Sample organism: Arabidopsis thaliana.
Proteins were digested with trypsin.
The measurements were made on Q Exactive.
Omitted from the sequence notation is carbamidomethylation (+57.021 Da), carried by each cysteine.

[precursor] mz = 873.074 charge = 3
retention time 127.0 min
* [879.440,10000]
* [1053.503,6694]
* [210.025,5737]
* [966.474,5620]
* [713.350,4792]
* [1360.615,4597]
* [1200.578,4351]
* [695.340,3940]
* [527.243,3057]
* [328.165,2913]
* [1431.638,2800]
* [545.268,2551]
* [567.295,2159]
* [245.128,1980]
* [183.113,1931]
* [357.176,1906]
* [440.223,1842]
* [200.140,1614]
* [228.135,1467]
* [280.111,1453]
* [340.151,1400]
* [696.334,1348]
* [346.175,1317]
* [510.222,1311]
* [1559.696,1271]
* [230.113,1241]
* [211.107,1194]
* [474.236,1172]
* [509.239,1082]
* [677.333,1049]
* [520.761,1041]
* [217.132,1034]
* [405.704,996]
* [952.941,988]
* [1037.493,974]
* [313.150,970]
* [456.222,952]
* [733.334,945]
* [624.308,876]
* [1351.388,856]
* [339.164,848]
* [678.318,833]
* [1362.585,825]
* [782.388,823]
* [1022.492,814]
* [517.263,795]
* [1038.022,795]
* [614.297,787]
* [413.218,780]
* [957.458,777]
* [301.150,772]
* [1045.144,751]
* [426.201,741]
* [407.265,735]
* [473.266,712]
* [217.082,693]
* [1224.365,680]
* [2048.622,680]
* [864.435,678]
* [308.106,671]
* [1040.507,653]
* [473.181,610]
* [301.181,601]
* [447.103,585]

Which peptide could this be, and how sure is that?
- QVESTPAPFTQACFSSPSQCFLK 99%

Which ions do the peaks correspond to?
{"a2": 200.140, "b2-NH3": 211.107, "int ES": 217.082, "int PF-CO": 217.132, "b2": 228.135, "int TQ": 230.113, "int PF": 245.128, "int CF-CO": 280.111, "int TQA": 301.150, "int CF": 308.106, "int PSQ": 313.150, "int PFT-H2O": 328.165, "b3-H2O": 339.164, "b3-NH3": 340.151, "int PFT": 346.175, "b3": 357.176, "y3": 407.265, "int PAPF": 413.218, "b4-H2O": 426.201, "y7^2+": 440.223, "int PSQC": 473.181, "int PFTQ": 474.236, "b5-H2O": 527.243, "int PFTQA": 545.268, "y4": 567.295, "b7-H2O": 695.340, "b7": 713.350, "int PSQCFL": 733.334, "y6": 782.388, "y7": 879.440, "y16^2+": 952.941, "b9": 957.458, "y8": 966.474, "b10-H2O": 1040.507, "y9": 1053.503, "y10": 1200.578, "y11": 1360.615, "y12": 1431.638, "y13": 1559.696}

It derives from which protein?
DNA-directed RNA polymerase IV subunit 1 (NRPD1, Q9LQ02), residues 1209 to 1231; it is shared, with other genes numbering 4.

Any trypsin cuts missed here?
It has none.

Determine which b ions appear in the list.
b2, b3, b7 and b9.

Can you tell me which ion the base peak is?
Peak m/z 879.440 -> y7: the last 7 residues (PSQCFLK), charge 1+.